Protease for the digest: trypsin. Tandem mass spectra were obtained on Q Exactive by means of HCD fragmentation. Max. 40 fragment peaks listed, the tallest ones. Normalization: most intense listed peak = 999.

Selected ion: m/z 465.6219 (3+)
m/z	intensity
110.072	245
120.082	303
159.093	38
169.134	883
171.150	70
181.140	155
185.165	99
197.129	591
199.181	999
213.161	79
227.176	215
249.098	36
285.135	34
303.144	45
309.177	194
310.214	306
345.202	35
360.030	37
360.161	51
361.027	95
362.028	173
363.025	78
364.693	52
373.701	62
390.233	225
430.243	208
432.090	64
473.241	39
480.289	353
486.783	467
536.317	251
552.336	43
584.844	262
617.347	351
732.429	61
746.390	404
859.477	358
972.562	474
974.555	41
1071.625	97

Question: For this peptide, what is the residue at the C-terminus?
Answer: Arginine, i.e. R.

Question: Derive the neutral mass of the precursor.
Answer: The value is 1393.844 Da, the product of (m/z − 1.00728) and 3.

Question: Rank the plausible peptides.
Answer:
- IIPVLLEHGLER(+6) (99%)

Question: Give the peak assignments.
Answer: y1 181.140, y4 480.289, y5 617.347, y5(2+) 309.177, y6 746.390, y6(2+) 373.701, y7 859.477, y7(2+) 430.243, y8 972.562, y8(2+) 486.783, y9 1071.625, y9(2+) 536.317, y10(2+) 584.844, y10(3+) 390.233, b2 227.176, y6-H2O(2+) 364.693, a2 199.181, int(PV-CO) 169.134, int(VL-CO) 185.165, int(PV) 197.129, int(VL) 213.161, int(IPV) 310.214, immonium H 110.072